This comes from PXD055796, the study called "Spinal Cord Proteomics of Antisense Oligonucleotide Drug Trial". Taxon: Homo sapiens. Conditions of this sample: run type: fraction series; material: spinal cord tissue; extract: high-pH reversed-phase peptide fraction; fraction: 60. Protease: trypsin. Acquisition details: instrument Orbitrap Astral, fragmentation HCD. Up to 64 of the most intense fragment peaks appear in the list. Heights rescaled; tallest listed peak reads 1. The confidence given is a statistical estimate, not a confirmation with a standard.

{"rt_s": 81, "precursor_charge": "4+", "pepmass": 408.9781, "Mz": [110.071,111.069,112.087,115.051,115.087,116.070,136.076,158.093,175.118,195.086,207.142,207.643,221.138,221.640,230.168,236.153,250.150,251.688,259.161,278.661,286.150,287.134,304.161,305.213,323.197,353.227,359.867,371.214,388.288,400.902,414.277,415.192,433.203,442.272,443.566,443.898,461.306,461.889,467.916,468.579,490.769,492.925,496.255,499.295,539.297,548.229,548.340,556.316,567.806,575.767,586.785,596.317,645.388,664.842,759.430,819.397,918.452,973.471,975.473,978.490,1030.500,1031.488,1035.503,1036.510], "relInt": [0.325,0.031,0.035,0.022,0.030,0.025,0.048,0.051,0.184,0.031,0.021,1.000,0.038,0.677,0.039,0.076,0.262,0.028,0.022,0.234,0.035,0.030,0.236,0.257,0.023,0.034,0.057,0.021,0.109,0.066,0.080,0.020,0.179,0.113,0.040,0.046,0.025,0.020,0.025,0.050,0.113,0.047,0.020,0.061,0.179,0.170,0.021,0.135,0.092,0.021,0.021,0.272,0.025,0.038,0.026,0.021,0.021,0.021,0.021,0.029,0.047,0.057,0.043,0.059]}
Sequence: (tmtpro)-HGGPK(tmtpro)DEER
Est. probability: 99%
Not ruled out: none found
Bond coverage: 8 of 8
Organism: Homo sapiens
Precursor neutral mass: 1631.883 Da
Order not fixed by the main ion series: none
Annotation:
110.071  Imm-H
112.087  Imm-R-NH3
115.051  int GG
158.093  y1-NH3
175.118  y1
221.640  b1^2
250.150  b2^2
278.661  b3^2
286.150  y2-H2O
287.134  y2-NH3
304.161  y2
305.213  tag ion
359.867  y6^3
400.902  b6^3
414.277  a1
415.192  y3-H2O
433.203  y3
442.272  b1
490.769  y5^2
499.295  b2
539.297  y6^2
548.229  y4
556.316  b3
567.806  y7^2
596.317  y8^2
645.388  int PK(tmtpro)D